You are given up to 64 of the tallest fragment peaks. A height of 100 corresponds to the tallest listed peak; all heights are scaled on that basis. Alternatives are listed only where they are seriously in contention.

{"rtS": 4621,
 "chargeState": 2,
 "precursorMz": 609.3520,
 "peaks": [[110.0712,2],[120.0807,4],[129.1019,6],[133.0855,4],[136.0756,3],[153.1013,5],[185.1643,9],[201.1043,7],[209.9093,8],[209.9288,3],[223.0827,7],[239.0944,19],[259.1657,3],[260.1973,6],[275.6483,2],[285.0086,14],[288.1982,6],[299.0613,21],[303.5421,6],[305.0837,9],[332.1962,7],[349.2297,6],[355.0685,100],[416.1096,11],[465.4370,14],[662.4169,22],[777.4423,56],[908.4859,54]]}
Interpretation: IVPMDAALFLK (0.90)
Elemental formula: C58H96N12O14S
Error: +0.4 ppm
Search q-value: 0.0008
From protein: Small-subunit processome Utp12 domain-containing protein (CHLRE_12g538500v5, A0A2K3D5C1)
Residues: 556-566
Observed mass: 1216.689 Da
Residues the ladder does not order: I1-P3, A6-F9, L10-K11
Interpreted peaks: 260.20 -> y2, 662.42 -> y6, 777.44 -> y7, 908.49 -> y8, 129.10 -> y1-H2O, 185.16 -> a2, 332.20 -> ALF internal, 120.08 -> immonium F

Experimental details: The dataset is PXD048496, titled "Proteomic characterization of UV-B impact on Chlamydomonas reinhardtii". Species of origin: Chlamydomonas reinhardtii. Sample conditions: material: cells, membrane-enriched pellet; treatment: UV-B; time: 16 h; medium: High Salt Medium. Peptides were generated by digestion with trypsin. For these measurements the instrument was Q Exactive HF.